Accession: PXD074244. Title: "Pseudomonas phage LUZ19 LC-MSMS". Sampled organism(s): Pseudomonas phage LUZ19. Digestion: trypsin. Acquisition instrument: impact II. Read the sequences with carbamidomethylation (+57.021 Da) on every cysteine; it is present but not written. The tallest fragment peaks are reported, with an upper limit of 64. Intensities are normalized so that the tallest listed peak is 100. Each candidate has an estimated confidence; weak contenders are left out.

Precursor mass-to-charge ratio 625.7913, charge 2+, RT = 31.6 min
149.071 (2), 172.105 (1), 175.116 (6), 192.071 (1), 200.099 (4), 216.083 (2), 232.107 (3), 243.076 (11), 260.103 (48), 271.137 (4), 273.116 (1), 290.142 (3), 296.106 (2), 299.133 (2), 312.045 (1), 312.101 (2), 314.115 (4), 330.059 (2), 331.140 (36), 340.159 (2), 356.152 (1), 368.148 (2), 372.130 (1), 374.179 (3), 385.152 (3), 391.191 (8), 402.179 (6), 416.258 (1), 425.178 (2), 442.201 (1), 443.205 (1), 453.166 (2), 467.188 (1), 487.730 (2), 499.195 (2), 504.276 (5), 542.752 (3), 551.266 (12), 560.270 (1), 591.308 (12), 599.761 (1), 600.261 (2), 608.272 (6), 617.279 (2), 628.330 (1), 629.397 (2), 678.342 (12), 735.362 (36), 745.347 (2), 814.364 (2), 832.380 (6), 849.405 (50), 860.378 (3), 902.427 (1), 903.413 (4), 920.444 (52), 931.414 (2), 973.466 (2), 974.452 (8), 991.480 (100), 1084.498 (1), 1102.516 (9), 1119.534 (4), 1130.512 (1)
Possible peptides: {"MQAANGSSLTDR": 0.99}
Elemental formula: C48H83N17O20S
Theoretical neutral mass: 1249.5721 Da
Error: -3.2 ppm
Explained intensity: 88%
Observed mass: 1249.568 Da
Order not fixed by the main ion series: none
Peaks accounted for: y1 at 175.12; a2 at 232.11; b2-NH3 at 243.08; b2 at 260.10; internal-QAA at 271.14; y2-NH3 at 273.12; y2 at 290.14; b3-NH3 at 314.12; b3 at 331.14; b4-NH3 at 385.15; y3 at 391.19; b4 at 402.18; y10-NH3 2+ at 487.73; b5-NH3 at 499.20; y4 at 504.28; y11-H2O 2+ at 551.27; y11 2+ at 560.27; y5 at 591.31; parent-NH3 2+ at 617.28; y6 at 678.34; y7 at 735.36; y8-NH3 at 832.38; y8 at 849.41; b9 at 860.38; y9-H2O at 902.43; y9-NH3 at 903.41; y9 at 920.44; y10-H2O at 973.47; y10-NH3 at 974.45; y10 at 991.48; y11-NH3 at 1102.52; y11 at 1119.53